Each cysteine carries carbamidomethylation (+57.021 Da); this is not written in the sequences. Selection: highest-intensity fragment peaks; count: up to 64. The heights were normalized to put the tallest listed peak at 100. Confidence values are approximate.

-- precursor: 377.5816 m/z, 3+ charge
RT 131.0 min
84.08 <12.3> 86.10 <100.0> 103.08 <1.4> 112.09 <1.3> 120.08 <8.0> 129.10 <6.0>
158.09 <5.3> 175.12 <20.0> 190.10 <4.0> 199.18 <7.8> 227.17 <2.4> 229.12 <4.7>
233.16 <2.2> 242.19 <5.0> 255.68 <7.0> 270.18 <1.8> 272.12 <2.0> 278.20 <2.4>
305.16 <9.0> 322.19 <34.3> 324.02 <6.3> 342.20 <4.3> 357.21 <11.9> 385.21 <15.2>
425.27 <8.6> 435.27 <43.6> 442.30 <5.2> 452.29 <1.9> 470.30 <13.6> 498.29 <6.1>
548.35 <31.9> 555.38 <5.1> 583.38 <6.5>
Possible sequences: {"LKDLILIFR": 0.99}
Elemental formula: C55H95N13O12
Calculated mass: 1129.7223 Da
Precursor mass error: +0.6 ppm
Cleavages seen: 7 of 8
Order not shown by the fragments: L1-K2
Marked peaks:
84.08 <12.3>(immonium K-NH3) 86.10 <100.0>(immonium L/I) 103.08 <1.4>(unknown) 112.09 <1.3>(immonium R-NH3) 120.08 <8.0>(immonium F) 129.10 <6.0>(unknown)
158.09 <5.3>(y1-NH3) 175.12 <20.0>(y1) 190.10 <4.0>(unknown) 199.18 <7.8>(int. LI-CO) 227.17 <2.4>(int. LI) 229.12 <4.7>(int. DL)
233.16 <2.2>(unknown) 242.19 <5.0>(b2) 255.68 <7.0>(unknown) 270.18 <1.8>(unknown) 272.12 <2.0>(unknown) 278.20 <2.4>(unknown)
305.16 <9.0>(y2-NH3) 322.19 <34.3>(y2) 324.02 <6.3>(unknown) 342.20 <4.3>(int. DLI) 357.21 <11.9>(b3) 385.21 <15.2>(unknown)
425.27 <8.6>(unknown) 435.27 <43.6>(y3) 442.30 <5.2>(a4) 452.29 <1.9>(b4-H2O) 470.30 <13.6>(b4) 498.29 <6.1>(unknown)
548.35 <31.9>(y4) 555.38 <5.1>(a5) 583.38 <6.5>(b5)

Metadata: The proteins underwent trypsin digestion. Analysis was carried out on Q Exactive Plus.